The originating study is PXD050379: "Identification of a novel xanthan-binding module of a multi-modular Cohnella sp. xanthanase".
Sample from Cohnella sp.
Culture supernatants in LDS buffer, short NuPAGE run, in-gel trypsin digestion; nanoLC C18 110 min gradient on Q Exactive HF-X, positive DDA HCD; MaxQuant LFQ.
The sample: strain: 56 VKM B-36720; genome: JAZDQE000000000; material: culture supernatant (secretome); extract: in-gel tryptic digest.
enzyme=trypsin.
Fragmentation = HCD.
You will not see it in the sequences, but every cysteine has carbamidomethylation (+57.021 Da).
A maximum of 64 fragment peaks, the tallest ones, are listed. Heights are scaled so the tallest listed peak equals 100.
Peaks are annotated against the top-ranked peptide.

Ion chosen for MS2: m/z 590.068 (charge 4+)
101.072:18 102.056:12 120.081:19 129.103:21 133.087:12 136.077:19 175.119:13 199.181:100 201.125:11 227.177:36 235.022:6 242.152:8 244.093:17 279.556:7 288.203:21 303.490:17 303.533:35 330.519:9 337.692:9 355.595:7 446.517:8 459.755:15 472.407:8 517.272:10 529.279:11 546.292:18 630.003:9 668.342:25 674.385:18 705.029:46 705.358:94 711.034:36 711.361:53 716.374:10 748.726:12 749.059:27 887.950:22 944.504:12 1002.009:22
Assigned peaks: 175.119 is y(1), 288.203 is y(2), 546.292 is y(4), 674.385 is y(5), 337.692 is y(5)^2, 459.755 is y(7)^2, 517.272 is y(8)^2, 716.374 is y(11)^2, 887.950 is y(14)^2, 944.504 is y(15)^2, 630.003 is y(15)^3, 1002.009 is y(16)^2, 668.342 is y(16)^3, 711.034 is y(17)^3, 748.726 is y(18)^3, 227.177 is b(2), 711.361 is b(12)-H2O^2, 199.181 is a(2), 242.152 is LQ internal, 244.093 is QD internal, 101.072 is immonium Q, 102.056 is immonium E, 749.059 is y(18)^3 13C
Possible identities:
* LLQDIDLDRELDMLKEELR [0.99]
Molecular formula: C101H173N27O35S | Calculated monoisotopic mass: 2356.2308 Da | Explained intensity: 61% | Backbone bonds with an ion: 12 of 18 | Protein match: DNA-directed RNA polymerase subunit beta' (rpoC, A0ABT6T964) | Neutral mass: 2356.243 Da